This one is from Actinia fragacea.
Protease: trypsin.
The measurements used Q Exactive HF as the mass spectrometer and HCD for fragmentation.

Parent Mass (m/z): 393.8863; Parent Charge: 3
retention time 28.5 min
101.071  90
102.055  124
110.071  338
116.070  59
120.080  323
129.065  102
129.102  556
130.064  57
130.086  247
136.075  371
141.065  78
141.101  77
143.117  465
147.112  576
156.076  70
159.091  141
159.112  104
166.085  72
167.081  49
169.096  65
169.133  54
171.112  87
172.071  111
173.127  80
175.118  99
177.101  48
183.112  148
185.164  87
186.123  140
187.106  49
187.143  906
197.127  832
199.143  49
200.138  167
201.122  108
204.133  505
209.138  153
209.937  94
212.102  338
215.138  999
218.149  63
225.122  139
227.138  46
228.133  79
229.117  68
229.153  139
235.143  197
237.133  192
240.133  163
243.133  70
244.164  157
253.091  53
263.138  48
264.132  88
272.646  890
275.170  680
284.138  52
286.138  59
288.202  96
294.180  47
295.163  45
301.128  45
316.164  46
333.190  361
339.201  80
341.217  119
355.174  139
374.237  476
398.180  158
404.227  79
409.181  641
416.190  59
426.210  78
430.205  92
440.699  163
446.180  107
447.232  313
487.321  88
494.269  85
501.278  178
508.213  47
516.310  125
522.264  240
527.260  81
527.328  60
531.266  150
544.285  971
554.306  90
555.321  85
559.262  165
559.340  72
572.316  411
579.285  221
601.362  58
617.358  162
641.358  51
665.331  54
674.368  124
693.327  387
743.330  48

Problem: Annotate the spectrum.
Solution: {"147.112": "y1+", "204.133": "y2+", "275.170": "y3+", "374.237": "y4+", "487.321": "y5+", "244.164": "y5++", "601.362": "y6+", "237.133": "b2+", "409.181": "b4+", "522.264": "b5+", "579.285": "b6+", "693.327": "b7+", "129.102": "y1-H2O+", "130.086": "y1-NH3+", "186.123": "y2-H2O+", "187.106": "y2-NH3+", "641.358": "y7-NH3+", "209.138": "a2+", "494.269": "a5+", "665.331": "a7+", "228.133": "int. VAG", "286.138": "int. GDL", "341.217": "int. IVAG", "110.071": "immonium H"}

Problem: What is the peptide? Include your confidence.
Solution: HVGDLGNIVAGK (prob. 99%)

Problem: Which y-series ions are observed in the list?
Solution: y1, y2, y3, y4, y5 and y6.